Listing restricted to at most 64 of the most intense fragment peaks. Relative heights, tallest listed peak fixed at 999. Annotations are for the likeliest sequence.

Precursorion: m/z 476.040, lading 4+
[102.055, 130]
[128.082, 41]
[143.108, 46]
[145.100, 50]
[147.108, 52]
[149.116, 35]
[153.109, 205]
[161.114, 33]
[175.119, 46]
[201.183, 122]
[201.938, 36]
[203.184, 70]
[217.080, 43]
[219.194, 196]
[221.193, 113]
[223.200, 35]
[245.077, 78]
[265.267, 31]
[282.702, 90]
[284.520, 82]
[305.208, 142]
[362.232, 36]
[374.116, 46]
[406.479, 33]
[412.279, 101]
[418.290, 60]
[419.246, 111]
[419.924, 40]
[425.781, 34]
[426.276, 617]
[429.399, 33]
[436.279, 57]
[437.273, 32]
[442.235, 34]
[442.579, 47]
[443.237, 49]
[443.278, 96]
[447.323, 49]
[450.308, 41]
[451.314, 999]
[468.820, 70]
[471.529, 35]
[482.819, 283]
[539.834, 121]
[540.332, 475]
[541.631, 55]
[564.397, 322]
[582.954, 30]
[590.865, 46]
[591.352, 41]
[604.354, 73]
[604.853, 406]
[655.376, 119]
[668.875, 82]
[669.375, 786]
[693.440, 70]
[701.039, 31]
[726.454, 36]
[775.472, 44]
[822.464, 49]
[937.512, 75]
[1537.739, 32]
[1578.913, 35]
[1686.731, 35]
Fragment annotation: 451.31 y1; 564.40 y2; 282.70 y2^2+; 693.44 y3; 937.51 y5; 419.25 b1; 426.28 b2^2+; 482.82 b3^2+; 540.33 b4^2+; 604.85 b5^2+; 669.38 b6^2+; 217.08 int(DE-28); 245.08 int(DE); 374.12 int(DEE); 102.06 imm. E; 305.21 tag ion
Suggested sequence: [iTRAQ8plex]-NK[iTRAQ8plex]LDEELK[iTRAQ8plex] 99%
Elemental formula: C63[13C]21H145N20[15N]3O25
Order not fixed by the main ion series: none

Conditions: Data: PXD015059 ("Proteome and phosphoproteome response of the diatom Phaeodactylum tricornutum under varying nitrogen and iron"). Organism of origin: Phaeodactylum tricornutum. The sample: material: cells; fraction: fraction 4. Recorded on LTQ Orbitrap Velos.